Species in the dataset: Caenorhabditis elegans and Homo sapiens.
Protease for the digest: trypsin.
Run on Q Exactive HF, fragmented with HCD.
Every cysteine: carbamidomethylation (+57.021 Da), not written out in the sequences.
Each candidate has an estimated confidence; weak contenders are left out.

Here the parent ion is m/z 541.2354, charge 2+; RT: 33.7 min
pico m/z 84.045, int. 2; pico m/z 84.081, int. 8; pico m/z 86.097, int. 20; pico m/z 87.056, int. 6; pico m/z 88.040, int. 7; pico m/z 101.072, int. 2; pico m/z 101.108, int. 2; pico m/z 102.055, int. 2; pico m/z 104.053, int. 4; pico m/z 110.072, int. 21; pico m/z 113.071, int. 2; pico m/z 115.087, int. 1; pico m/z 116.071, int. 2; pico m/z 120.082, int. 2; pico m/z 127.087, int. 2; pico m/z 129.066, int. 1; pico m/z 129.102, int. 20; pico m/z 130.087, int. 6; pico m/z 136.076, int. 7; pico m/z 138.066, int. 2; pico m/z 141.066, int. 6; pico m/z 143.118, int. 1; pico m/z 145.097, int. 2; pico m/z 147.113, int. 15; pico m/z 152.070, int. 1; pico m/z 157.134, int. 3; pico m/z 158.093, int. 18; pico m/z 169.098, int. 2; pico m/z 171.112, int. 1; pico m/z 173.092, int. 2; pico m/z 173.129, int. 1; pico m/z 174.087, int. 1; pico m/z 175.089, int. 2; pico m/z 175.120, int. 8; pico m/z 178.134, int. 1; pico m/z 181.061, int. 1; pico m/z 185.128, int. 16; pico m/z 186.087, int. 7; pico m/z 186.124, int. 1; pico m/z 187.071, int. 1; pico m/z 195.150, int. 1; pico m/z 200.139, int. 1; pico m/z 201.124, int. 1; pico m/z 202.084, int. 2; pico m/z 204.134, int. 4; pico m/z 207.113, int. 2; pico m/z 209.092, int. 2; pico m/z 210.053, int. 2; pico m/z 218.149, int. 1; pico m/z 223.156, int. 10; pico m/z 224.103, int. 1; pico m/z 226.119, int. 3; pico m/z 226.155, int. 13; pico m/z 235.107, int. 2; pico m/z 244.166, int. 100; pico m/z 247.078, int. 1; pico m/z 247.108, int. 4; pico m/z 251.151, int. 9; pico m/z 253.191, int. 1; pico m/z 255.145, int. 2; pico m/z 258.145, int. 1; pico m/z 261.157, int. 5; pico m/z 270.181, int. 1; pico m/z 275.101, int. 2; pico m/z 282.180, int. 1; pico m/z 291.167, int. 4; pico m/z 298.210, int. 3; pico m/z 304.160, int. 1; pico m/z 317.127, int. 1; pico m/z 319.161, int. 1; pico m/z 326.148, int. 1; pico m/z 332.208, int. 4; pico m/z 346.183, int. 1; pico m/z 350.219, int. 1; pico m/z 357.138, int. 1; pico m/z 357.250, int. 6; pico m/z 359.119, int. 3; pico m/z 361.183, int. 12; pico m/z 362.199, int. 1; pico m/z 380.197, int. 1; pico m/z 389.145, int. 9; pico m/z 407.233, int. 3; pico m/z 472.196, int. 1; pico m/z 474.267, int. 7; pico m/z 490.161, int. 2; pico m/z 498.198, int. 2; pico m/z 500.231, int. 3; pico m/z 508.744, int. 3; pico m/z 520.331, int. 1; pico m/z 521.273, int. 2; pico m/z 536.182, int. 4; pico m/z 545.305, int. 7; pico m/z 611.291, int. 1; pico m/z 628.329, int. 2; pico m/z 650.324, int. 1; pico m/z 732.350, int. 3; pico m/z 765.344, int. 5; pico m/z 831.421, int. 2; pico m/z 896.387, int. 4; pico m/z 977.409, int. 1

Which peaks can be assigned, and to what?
[(84.045, "immonium E-H2O"), (84.081, "immonium K-NH3"), (87.056, "a1"), (88.040, "immonium D"), (101.108, "immonium K"), (102.055, "immonium E"), (104.053, "immonium M"), (129.102, "y1-H2O"), (130.087, "y1-NH3"), (136.076, "immonium Y"), (147.113, "y1"), (158.093, "a2"), (186.087, "b2"), (226.155, "y2-H2O"), (244.166, "y2"), (317.127, "b3"), (359.119, "DEN internal"), (407.233, "y3"), (490.161, "MDEN internal"), (521.273, "y4"), (650.324, "y5"), (765.344, "y6"), (896.387, "y7")]

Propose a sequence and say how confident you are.
NAMDENYPK
Chance of being right: 99%

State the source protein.
DUF3810 domain-containing protein (C23H3.2, H2KYX4, Caenorhabditis elegans), residues 120 to 128.

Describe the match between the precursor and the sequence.
The error is +1.5 ppm relative to the theoretical m/z of 541.2346.

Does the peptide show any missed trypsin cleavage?
It has none.

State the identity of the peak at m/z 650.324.
The annotation at m/z 650.324 is y5, which stands for the last 5 residues (ENYPK), charge 1+.